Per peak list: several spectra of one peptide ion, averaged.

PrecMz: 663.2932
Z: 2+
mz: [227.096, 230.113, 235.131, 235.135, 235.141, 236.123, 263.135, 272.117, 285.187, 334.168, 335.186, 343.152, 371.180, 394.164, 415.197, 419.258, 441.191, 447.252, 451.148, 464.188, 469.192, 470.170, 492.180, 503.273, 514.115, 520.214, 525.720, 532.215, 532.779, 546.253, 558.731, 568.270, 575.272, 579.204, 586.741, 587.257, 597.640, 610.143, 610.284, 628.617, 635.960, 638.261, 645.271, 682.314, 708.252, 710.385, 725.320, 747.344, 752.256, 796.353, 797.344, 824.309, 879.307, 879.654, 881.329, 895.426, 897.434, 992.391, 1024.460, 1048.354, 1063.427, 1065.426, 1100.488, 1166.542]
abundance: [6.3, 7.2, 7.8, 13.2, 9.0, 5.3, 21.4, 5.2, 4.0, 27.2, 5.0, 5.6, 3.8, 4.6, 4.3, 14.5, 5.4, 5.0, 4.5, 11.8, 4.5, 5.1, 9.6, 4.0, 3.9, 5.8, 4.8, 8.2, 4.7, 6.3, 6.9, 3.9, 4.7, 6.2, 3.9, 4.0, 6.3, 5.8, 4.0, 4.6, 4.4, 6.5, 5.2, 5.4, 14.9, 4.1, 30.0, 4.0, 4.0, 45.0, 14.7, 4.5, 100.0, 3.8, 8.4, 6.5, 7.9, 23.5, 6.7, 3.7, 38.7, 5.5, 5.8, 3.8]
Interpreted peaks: y3 at 464.19 | y4 at 579.20 | y5 at 708.25 | y7 at 879.31 | y8 at 992.39 | y9 at 1063.43 | y9++ at 532.22 | b2 at 263.14 | b3 at 334.17 | b4 at 447.25 | b7 at 747.34 | a2 at 235.14 | a4 at 419.26
ID: YVAIGNEDC[+57.0215]ER, 99%
Modifications: carbamidomethylation on C9
Intensity explained: 45%
Bonds covered: 6 of 10
Order not fixed by the main ion series: Y1-V2, G5-N6, C9-R11

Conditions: Sample origin: Zea mays. Precursor fragmentation: CID.